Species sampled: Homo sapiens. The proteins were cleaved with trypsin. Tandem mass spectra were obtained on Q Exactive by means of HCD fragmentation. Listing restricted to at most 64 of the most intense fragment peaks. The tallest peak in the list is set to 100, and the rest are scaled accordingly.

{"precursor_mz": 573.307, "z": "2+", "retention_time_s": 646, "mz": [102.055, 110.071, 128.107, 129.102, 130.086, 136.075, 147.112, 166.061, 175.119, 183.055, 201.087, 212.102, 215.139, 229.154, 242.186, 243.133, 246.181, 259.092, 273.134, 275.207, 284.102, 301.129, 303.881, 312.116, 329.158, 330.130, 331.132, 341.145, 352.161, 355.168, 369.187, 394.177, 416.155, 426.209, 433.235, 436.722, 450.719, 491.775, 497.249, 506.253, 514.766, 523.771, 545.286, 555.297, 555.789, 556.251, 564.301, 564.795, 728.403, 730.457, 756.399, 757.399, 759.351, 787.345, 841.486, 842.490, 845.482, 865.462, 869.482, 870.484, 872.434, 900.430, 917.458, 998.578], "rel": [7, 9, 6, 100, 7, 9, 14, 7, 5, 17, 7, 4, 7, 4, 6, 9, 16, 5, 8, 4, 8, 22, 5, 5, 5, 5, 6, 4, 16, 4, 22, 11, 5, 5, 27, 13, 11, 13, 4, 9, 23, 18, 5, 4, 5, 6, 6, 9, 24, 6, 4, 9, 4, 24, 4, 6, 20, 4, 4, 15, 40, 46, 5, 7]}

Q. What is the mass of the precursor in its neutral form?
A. Multiplying (m/z − 1.00728) by 2 gives a neutral mass of 1144.599 Da.

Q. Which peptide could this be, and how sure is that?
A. YHDRTNLKV
Chance of being right: 0.99

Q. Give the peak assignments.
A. imm(H) = 110.07 | imm(Y) = 136.08 | y2-NH3 = 229.15 | y2 = 246.18 | a2 = 273.13 | b2 = 301.13 | b6++ = 394.18 | b3 = 416.16 | b7++ = 450.72 | y8++ = 491.78 | b8-NH3++ = 506.25 | b8++ = 514.77 | prec-H2O++ = 564.30 | prec-NH3++ = 564.80 | y6 = 730.46 | a6 = 759.35 | b6 = 787.35 | y7 = 845.48 | a7 = 872.43 | b7 = 900.43

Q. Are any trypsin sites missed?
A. 2, on the C-terminal side of R4 and K8.

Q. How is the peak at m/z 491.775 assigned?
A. Ion: y8++. m/z: 491.775. Corresponds to the last 8 residues (HDRTNLKV), charge 2+.

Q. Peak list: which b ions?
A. b2, b3, b6, b7 and b8.

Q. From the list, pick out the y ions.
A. y2, y6, y7 and y8.